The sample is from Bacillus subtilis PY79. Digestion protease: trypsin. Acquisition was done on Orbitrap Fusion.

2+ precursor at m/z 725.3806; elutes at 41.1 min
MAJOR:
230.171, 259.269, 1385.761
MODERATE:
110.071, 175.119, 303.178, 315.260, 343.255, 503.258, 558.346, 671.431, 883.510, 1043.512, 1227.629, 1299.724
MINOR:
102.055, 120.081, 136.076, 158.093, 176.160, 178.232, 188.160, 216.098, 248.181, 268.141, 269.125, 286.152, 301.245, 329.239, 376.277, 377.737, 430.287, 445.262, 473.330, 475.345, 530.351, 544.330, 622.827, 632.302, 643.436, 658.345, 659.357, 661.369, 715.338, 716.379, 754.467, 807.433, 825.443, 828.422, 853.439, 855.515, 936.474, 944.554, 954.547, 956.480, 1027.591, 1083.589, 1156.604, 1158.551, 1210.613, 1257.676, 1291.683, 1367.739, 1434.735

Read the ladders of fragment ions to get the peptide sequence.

For precursor m/z 725.3806 and charge 2+: neutral mass 1448.747 Da.

From a start of water plus a proton (19.018), the y ions read from the C-terminal end:
y1 175.119: +156.101 = R
y2 303.178: +128.059 = Q
y4 503.258: +200.080 = possibly A + E
y5 632.302: +129.044 = E
Beyond the last y ion, up to the whole peptide (MH+): 817.45 = a gap (residues unknown)

The b series goes from the N-terminus, and its starting value is a proton (1.007):
b1 343.255: +342.248 = L/I with the terminal +229.16
b2 430.287: +87.032 = S
b3 558.346: +128.059 = Q
b4 671.431: +113.085 = L/I

From b 671.431, y 632.302 and the neutral mass: 147.03 = M(+15.99)

That gives (tmt)-LSQLM(ox)E[200.080 Da]QR; these steps do not settle the rest. Read L as L or I.

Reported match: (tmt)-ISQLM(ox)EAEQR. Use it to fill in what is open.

AE accounts for the 200.080 gap (calc. 200.080).
Calculated mass 1448.750 Da; observed 1448.747 Da.

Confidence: 99%
Fragment annotation: 102.055 E immonium, 158.093 y1-NH3, 175.119 y1, 230.171 tag ion, 286.152 y2-NH3, 303.178 y2, 315.260 a1, 343.255 b1, 430.287 b2, 503.258 y4, 530.351 a3, 558.346 b3, 632.302 y5, 643.436 a4, 671.431 b4, 715.338 y6-CH4SO, 716.379 parent-H2O++, 754.467 b5-CH4SO, 828.422 y7-CH4SO, 883.510 b6-CH4SO, 954.547 b7-CH4SO, 956.480 y8-CH4SO, 1043.512 y9-CH4SO, 1083.589 b8-CH4SO